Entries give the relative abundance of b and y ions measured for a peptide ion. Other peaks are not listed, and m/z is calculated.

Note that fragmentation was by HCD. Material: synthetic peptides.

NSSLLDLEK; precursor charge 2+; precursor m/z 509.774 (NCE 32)
{147.113, 27} <y1>
{202.082, 55} <b2>
{276.155, 22} <y2>
{289.114, 7} <b3>
{309.179, 2} <y5++>
{365.721, 3} <y6++>
{389.239, 36} <y3>
{402.198, 1} <b4>
{504.266, 58} <y4>
{617.350, 100} <y5>
{730.435, 73} <y6>
{817.467, 91} <y7>
{904.499, 26} <y8>

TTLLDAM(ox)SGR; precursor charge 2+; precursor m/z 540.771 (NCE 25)
{175.119, 1} <y1>
{203.103, 42} <b2>
{232.140, 3} <y2>
{316.187, 28} <b3>
{319.172, 7} <y3>
{383.182, 4} <y7++>
{429.271, 10} <b4>
{439.724, 35} <y8++>
{466.208, 10} <y4>
{490.247, 6} <y9++>
{537.245, 27} <y5>
{544.298, 4} <b5>
{615.335, 1} <b6>
{652.272, 100} <y6>
{765.356, 79} <y7>
{878.440, 56} <y8>
{979.488, 2} <y9>

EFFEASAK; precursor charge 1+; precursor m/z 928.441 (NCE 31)
{147.113, 14} <y1>
{218.150, 16} <y2>
{277.118, 100} <b2>
{305.182, 63} <y3>
{376.219, 74} <y4>
{424.187, 39} <b3>
{505.262, 38} <y5>
{553.229, 22} <b4>
{624.266, 12} <b5>
{652.330, 33} <y6>
{711.298, 8} <b6>
{799.398, 9} <y7>

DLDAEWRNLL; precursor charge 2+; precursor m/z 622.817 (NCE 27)
{132.102, 15} <y1>
{229.118, 68} <b2>
{245.186, 10} <y2>
{344.145, 75} <b3>
{359.229, 2} <y3>
{415.182, 24} <b4>
{415.730, 1} <y6++>
{443.706, 4} <b7++>
{500.728, 19} <b8++>
{508.762, 3} <y8++>
{515.330, 31} <y4>
{544.225, 20} <b5>
{557.270, 30} <b9++>
{565.304, 1} <y9++>
{701.409, 86} <y5>
{730.304, 5} <b6>
{830.452, 60} <y6>
{886.405, 15} <b7>
{901.489, 52} <y7>
{1000.448, 47} <b8>
{1016.516, 100} <y8>
{1113.532, 14} <b9>

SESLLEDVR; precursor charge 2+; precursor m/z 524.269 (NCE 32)
{175.119, 10} <y1>
{217.082, 65} <b2>
{274.187, 85} <y2>
{304.114, 28} <b3>
{316.174, 3} <y5++>
{389.214, 16} <y3>
{417.198, 4} <b4>
{518.257, 39} <y4>
{631.341, 77} <y5>
{744.425, 26} <y6>
{831.457, 100} <y7>

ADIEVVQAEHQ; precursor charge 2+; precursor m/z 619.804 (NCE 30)
{147.076, 16} <y1>
{187.071, 14} <b2>
{284.135, 45} <y2>
{300.155, 35} <b3>
{356.175, 2} <y6++>
{405.709, 1} <y7++>
{413.178, 13} <y3>
{429.198, 54} <b4>
{484.215, 38} <y4>
{526.772, 3} <y9++>
{528.266, 31} <b5>
{612.274, 38} <y5>
{627.335, 4} <b6>
{711.342, 100} <y6>
{810.410, 73} <y7>
{939.453, 58} <y8>
{1052.537, 7} <y9>

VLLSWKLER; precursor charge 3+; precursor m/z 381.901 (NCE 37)
{175.119, 58} <y1>
{213.160, 10} <b2>
{273.174, 5} <y4++>
{304.162, 16} <y2>
{366.214, 10} <y5++>
{409.730, 14} <y6++>
{417.246, 72} <y3>
{466.272, 4} <y7++>
{545.341, 100} <y4>
{731.420, 38} <y5>
{818.452, 79} <y6>
{931.536, 8} <y7>

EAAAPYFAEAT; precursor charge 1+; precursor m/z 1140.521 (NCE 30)
{201.087, 42} <b2>
{272.124, 82} <b3>
{343.161, 44} <b4>
{391.182, 13} <y4>
{440.214, 26} <b5>
{538.251, 21} <y5>
{603.277, 31} <b6>
{750.346, 93} <b7>
{798.367, 100} <y7>
{821.383, 33} <b8>
{869.404, 16} <y8>
{950.425, 26} <b9>